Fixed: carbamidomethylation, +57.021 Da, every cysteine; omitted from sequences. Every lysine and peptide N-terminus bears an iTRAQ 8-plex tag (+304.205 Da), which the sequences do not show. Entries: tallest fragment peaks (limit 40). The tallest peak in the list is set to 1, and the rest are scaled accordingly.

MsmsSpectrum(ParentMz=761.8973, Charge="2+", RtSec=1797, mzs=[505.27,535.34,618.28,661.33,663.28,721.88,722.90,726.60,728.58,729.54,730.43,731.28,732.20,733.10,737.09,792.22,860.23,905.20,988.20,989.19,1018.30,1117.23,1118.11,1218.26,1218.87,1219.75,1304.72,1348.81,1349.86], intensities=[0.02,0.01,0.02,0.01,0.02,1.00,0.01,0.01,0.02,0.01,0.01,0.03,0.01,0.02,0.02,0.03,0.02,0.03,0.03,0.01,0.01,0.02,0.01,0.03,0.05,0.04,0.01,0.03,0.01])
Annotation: [(618.28, "y5"), (731.28, "y6 +I"), (988.20, "y8 +QE"), (1117.23, "y9 +E"), (792.22, "b4"), (905.20, "b5 +I"), (732.20, "y6+i"), (989.19, "y8+i"), (1118.11, "y9+i")]
ID: TEQEIIQSDR (very likely)
Modifications: only the fixed ones
Mass error: -9.3 ppm
Share of listed intensity explained: 12%
Bond coverage: 4 of 9
Precursor neutral mass: 1521.780 Da

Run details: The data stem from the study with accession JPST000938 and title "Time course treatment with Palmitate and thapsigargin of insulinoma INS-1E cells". Taxon: Rattus rattus. Sample conditions: material: INS-1E insulinoma cells; strain: INS-1E. Protease for the digest: trypsin. Fragmentation: CID; instrument: LTQ Orbitrap Velos. Expect fragment mass errors of up to 0.5 m/z.